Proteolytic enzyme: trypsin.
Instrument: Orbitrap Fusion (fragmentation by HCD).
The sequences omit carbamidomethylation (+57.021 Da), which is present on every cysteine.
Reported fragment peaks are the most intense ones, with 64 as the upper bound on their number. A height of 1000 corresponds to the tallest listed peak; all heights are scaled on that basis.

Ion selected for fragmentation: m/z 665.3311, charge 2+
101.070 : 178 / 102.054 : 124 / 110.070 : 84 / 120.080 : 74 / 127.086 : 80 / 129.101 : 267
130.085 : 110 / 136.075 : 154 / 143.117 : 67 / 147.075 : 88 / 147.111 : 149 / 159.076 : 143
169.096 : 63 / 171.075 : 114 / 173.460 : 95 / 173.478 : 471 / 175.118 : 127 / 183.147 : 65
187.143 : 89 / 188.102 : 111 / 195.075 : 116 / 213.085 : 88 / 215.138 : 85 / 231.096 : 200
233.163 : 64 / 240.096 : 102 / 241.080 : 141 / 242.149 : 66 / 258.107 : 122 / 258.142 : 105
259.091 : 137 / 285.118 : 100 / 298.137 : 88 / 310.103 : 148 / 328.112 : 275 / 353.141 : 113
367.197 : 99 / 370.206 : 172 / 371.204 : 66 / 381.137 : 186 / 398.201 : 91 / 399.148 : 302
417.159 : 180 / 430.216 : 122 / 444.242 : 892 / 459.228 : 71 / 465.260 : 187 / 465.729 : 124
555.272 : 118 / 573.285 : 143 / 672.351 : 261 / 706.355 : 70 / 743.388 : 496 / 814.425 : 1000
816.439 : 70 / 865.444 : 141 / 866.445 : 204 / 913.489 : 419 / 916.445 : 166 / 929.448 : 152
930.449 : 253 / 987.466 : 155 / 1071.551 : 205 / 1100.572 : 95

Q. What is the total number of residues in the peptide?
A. Its length is 13 residues.

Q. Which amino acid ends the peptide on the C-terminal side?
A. It is lysine (K).

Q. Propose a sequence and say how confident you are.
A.
  EESAVAAVEPAEK [confident, 99%]

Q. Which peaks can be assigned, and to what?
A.
- a_1, 102.054
- y_1-18, 129.101
- y_1-17, 130.085
- y_1, 147.111
- internal-SA, 159.076
- internal-PA, 169.096
- a_2, 231.096
- b_2-18, 241.080
- internal-AVA, 242.149
- y_2-18, 258.142
- b_2, 259.091
- internal-EPA, 298.137
- b_3-18, 328.112
- b_4-18, 399.148
- b_4, 417.159
- y_4, 444.242
- y_5-18, 555.272
- y_5, 573.285
- y_6, 672.351
- y_7, 743.388
- y_8, 814.425
- y_9, 913.489
- y_11, 1071.551